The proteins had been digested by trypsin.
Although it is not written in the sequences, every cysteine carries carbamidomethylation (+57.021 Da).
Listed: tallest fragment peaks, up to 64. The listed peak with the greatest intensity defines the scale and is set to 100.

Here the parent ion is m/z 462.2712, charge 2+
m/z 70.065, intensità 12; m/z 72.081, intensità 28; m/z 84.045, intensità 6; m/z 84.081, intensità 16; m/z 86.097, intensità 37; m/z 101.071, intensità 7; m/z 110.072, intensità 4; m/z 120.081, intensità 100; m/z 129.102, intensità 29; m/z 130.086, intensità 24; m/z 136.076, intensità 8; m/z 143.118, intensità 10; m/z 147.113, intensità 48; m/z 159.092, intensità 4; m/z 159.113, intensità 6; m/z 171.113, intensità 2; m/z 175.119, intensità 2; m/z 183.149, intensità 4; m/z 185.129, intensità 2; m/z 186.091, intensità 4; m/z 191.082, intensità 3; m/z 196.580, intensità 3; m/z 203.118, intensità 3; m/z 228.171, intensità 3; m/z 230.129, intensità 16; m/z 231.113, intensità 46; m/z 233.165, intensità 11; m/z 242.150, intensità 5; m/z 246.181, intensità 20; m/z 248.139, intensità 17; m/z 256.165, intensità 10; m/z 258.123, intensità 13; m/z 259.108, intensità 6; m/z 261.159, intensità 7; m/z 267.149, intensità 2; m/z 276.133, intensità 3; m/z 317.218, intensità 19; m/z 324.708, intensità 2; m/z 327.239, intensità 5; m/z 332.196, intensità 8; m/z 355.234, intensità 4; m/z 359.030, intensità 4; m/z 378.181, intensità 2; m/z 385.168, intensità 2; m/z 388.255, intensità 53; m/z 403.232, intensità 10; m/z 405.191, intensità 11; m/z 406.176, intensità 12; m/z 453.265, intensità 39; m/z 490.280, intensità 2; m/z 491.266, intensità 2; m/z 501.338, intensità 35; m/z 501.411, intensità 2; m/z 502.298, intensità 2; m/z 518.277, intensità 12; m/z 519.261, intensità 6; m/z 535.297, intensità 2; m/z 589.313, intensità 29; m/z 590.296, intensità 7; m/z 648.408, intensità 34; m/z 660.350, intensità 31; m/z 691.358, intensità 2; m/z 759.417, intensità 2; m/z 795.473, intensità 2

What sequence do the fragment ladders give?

Precursor (2+) at m/z 462.2712: neutral mass 922.528 Da.

In the y series, reading runs from the C-terminus and begins at water plus a proton (19.018):
y1 147.113: +128.095 = K
y2 246.181: +99.068 = V
y3 317.218: +71.037 = A
y4 388.255: +71.037 = A
y5 501.338: +113.083 = L/I
y6 648.408: +147.070 = F
y7 795.473: +147.065 = F
Difference between MH+ and the last y ion: 128.06 = Q

The peptide assignment is QFFLAAVK, for which the calculated mass is 922.528 Da. The steps do not tell L from I, so the letters chosen there are not shown by the ladders.

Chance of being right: 99%
Marked peaks:
147.113 → y1
246.181 → y2
317.218 → y3
388.255 → y4
501.338 → y5
648.408 → y6
324.708 → y6^2
795.473 → y7
276.133 → b2
129.102 → y1-18
130.086 → y1-17
228.171 → y2-18
258.123 → b2-18
259.108 → b2-17
405.191 → b3-18
406.176 → b3-17
518.277 → b4-18
519.261 → b4-17
589.313 → b5-18
590.296 → b5-17
660.350 → b6-18
759.417 → b7-18
101.071 → a1
248.139 → a2
453.265 → precursor-18^2
143.118 → AV-28 internal
171.113 → AV internal
185.129 → LA internal
233.165 → FL-28 internal
242.150 → AAV internal
256.165 → LAA internal
261.159 → FL internal
332.196 → FLA internal
355.234 → LAAV internal
403.232 → FLAA internal
72.081 → Imm-V
84.045 → Imm-Q-17
84.081 → Imm-K-17
86.097 → Imm-L/I
120.081 → Imm-F